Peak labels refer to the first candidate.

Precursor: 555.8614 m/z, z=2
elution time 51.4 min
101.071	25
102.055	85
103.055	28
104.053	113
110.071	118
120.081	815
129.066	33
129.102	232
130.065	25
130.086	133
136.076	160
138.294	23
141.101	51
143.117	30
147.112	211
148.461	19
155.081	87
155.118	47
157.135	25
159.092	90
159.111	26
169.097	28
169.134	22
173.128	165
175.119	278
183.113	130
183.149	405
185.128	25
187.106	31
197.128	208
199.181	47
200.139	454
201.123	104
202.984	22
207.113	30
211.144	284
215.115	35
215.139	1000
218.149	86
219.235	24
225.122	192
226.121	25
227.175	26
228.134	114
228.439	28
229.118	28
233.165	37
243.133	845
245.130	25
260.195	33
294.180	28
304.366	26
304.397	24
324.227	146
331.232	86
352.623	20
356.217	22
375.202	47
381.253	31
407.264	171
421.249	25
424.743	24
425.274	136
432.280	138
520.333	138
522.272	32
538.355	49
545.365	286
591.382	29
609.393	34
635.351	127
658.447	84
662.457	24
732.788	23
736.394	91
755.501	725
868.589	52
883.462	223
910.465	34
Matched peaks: 102.055 -> a1+, 129.102 -> y1-H2O+, 130.086 -> y1-NH3+, 147.112 -> y1+, 157.135 -> int(IA-CO), 183.149 -> int(IP-CO), 185.128 -> int(IA), 199.181 -> int(LI-CO), 200.139 -> y2-H2O+, 201.123 -> y2-NH3+, 211.144 -> int(IP), 215.139 -> a2+, 218.149 -> y2+, 225.122 -> b2-H2O+, 227.175 -> int(LI), 243.133 -> b2+, 324.227 -> int(LIP), 331.232 -> y3+, 356.217 -> b3+, 425.274 -> int(PILT), 432.280 -> y4+, 538.355 -> int(PILTI), 545.365 -> y5+, 609.393 -> int(PILTIA), 658.447 -> y6+, 755.501 -> y7+, 868.589 -> y8+
Sequences that fit: {"ELIPILTIAK": "possible", "ELIPILTLAK": "possible"}
Neutral mass: 1109.708 Da

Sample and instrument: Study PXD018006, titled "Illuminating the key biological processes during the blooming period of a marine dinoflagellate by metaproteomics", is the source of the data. Organism(s): Prorocentrum donghaiense. Experimental condition: material: cells (field phytoplankton); setting: coastal sea, dinoflagellate bloom area; extract: tryptic peptides, high-pH reversed-phase fraction. The proteins had been digested by trypsin. How were the spectra acquired? On Q Exactive HF, using HCD.